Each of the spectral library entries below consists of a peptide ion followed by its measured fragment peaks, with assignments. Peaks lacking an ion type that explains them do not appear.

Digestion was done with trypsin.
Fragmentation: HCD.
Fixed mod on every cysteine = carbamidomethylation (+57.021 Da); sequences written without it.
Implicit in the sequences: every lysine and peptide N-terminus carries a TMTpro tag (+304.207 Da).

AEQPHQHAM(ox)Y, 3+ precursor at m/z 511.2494
101.071=0.43 "Q immonium", 102.055=0.32 "E immonium", 110.072=0.83 "H immonium", 136.076=0.75 "Y immonium"
182.081=0.25 "y1", 207.124=0.22 "internal PH-CO", 209.103=0.14 "internal HA", 235.119=0.24 "internal PH"
265.118=0.43 "y2-CH4SO", 305.215=0.19 "whole tag", 329.117=0.13 "y2", 336.156=0.16 "y3-CH4SO"
363.177=0.13 "internal QPH", 376.252=0.65 "b1", 434.236=0.42 "b5^2", 473.215=0.11 "y4-CH4SO"
477.300=0.15 "a2", 498.266=0.83 "b6^2", 505.295=1.00 "b2", 566.795=0.66 "b7^2"
602.313=0.20 "b8^2", 605.359=0.15 "a3", 633.353=0.97 "b3", 835.385=0.14 "y7-CH4SO"
867.466=0.21 "b5", 995.524=0.11 "b6"
ID confidence: very high, 99%

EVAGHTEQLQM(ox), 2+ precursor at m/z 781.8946
101.071=0.08 "Q immonium", 110.072=0.27 "H immonium", 166.053=0.11 "y1", 242.150=0.14 "internal QL"
276.102=0.23 "y2-H2O", 277.086=0.23 "y2-NH3", 294.112=0.13 "y2", 359.156=0.09 "internal TEQ"
399.726=0.32 "b5^2", 434.258=0.21 "b1", 441.244=0.27 "b6-H2O^2", 450.249=0.40 "b6^2"
505.766=0.41 "b7-H2O^2", 514.771=0.51 "b7^2", 533.326=0.17 "b2", 569.795=0.37 "b8-H2O^2"
578.800=1.00 "b8^2", 604.363=0.22 "b3", 626.337=0.08 "b9-H2O^2", 635.342=0.25 "b9^2"
661.385=0.49 "b4", 699.371=0.06 "b10^2", 770.448=0.18 "a5", 798.444=0.27 "b5"
899.492=0.09 "b6", 1028.535=0.13 "b7", 1156.593=0.11 "b8"
ID confidence: very high, 99%

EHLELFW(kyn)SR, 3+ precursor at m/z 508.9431
102.055=0.05 "E immonium", 110.072=1.00 "H immonium", 120.081=0.25 "F immonium", 158.093=0.05 "y1-NH3"
175.119=0.16 "y1", 215.139=0.09 "internal LE-CO", 243.134=0.10 "internal LE", 262.151=0.07 "y2"
286.162=0.39 "b2^2", 305.215=0.12 "whole tag", 338.150=0.06 "internal FW(kyn)", 342.704=0.07 "b3^2"
406.262=0.12 "a1", 407.225=0.14 "b4^2", 434.257=0.96 "b1", 435.199=0.15 "y3-NH3"
452.225=0.09 "y3", 543.322=0.15 "a2", 571.316=0.55 "b2", 599.294=0.24 "y4"
712.378=0.32 "y5", 823.410=0.10 "y6-H2O", 841.421=0.38 "y6", 954.505=0.16 "y7"
ID confidence: high, 90%

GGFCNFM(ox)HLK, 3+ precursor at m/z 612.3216
110.072=1.00 "H immonium", 120.081=0.78 "F immonium", 223.156=0.08 "internal HL-CO", 251.150=0.09 "internal HL"
275.081=0.07 "internal CN", 305.215=0.23 "whole tag", 351.236=0.18 "y3^2", 419.258=0.24 "b2"
451.320=0.92 "y1", 538.331=0.10 "a3", 564.405=0.65 "y2", 566.326=0.41 "b3"
590.992=0.10 "p-CH4SO^3", 701.464=0.32 "y3", 726.358=0.23 "b4", 784.501=0.13 "y4-CH4SO"
812.406=0.08 "a5", 840.399=0.55 "b5", 959.475=0.17 "a6", 987.469=0.26 "b6"
1070.507=0.20 "b7-CH4SO", 1134.508=0.07 "b7"
ID confidence: high, 90%

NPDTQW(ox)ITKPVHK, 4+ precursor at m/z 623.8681
101.072=0.18 "Q immonium", 110.072=0.28 "H immonium", 294.693=0.33 "y2^2", 305.215=0.58 "whole tag"
392.754=0.11 "y4^2", 419.258=1.00 "b1", 451.321=0.86 "y1", 516.347=0.20 "internal TK-H2O"
534.358=0.20 "internal TK", 588.380=0.50 "y2", 608.905=0.17 "y5^2", 631.338=0.53 "b3"
659.430=0.29 "y6^2", 714.374=0.10 "b4-H2O", 715.971=0.12 "y7^2", 732.386=0.26 "b4"
784.501=0.73 "y4", 832.450=0.10 "a5", 860.444=0.79 "b5", 1062.521=0.12 "b6"
ID confidence: high, 90%